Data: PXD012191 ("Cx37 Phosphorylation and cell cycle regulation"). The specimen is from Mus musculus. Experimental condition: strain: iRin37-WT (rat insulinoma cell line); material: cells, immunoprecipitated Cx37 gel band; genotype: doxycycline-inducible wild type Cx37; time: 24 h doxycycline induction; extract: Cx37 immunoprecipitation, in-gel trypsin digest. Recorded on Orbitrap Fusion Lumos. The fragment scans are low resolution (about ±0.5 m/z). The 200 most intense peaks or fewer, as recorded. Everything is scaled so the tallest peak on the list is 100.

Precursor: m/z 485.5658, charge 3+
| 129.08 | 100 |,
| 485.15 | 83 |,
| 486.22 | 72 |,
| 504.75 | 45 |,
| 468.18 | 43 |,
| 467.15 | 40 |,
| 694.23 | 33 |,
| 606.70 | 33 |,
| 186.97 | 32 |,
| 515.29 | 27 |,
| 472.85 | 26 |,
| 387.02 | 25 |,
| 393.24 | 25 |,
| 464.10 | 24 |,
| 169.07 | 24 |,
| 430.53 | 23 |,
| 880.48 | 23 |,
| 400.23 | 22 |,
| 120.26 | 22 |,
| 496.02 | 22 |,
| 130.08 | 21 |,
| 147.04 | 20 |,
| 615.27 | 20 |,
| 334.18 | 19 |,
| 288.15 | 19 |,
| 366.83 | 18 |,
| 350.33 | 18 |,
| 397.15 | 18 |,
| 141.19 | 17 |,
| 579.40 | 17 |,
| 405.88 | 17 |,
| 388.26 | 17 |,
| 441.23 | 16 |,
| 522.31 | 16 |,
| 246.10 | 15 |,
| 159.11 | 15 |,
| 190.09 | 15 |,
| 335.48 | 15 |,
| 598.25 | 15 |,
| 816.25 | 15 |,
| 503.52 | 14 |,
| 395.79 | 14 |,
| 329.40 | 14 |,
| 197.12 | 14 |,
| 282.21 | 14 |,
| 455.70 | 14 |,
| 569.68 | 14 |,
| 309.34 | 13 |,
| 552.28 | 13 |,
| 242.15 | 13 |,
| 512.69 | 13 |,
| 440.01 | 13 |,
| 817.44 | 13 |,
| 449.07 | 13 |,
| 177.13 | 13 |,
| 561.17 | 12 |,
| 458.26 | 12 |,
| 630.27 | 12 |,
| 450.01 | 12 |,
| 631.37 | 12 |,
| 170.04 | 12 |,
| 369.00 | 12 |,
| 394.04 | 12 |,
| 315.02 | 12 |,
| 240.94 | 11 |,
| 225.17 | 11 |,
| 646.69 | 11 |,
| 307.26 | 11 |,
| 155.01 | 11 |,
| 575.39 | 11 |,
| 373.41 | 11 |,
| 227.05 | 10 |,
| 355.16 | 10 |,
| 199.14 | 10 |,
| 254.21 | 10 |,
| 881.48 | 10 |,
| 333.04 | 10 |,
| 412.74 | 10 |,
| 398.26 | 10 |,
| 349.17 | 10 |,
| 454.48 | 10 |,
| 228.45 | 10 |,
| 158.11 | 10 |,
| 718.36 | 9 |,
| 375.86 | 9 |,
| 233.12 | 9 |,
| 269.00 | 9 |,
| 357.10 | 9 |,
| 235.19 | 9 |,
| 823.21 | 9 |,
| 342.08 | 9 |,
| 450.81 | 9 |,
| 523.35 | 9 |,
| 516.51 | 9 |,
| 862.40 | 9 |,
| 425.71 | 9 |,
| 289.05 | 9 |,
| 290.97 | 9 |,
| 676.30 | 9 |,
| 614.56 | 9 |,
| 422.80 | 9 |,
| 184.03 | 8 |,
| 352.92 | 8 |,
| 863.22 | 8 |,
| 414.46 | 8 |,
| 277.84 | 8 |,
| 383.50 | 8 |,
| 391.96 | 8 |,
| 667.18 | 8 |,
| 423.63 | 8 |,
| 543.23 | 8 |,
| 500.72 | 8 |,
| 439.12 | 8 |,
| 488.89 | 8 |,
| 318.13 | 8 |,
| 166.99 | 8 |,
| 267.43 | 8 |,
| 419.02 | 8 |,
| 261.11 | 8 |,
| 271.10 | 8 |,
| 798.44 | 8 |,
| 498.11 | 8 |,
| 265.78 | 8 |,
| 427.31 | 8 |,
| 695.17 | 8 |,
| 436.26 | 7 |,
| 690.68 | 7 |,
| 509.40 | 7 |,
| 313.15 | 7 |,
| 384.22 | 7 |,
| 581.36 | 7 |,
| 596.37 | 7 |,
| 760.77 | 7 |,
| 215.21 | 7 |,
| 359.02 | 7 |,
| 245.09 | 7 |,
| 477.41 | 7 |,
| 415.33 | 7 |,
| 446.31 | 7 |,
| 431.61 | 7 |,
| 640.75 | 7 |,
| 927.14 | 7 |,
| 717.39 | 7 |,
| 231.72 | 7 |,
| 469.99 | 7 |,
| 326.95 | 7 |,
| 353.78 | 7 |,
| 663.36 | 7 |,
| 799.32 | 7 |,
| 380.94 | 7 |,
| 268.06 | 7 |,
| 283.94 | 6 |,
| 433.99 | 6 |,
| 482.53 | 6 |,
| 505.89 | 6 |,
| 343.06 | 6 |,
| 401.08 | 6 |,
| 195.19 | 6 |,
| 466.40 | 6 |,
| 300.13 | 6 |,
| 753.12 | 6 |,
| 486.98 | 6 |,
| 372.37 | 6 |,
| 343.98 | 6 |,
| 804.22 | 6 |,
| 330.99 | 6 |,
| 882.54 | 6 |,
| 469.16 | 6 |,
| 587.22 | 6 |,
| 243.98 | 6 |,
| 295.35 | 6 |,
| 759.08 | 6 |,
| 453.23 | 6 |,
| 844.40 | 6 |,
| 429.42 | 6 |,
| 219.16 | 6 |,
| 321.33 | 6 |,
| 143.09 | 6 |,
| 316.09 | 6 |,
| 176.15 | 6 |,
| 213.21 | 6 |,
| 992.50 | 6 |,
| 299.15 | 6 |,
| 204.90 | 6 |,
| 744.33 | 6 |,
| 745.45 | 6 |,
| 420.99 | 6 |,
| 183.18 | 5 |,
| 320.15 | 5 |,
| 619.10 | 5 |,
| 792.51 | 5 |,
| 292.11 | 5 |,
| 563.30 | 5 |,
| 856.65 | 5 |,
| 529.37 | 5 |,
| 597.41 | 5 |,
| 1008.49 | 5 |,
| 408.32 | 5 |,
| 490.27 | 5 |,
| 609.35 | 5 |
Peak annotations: nothing assigned
Best hit: unknown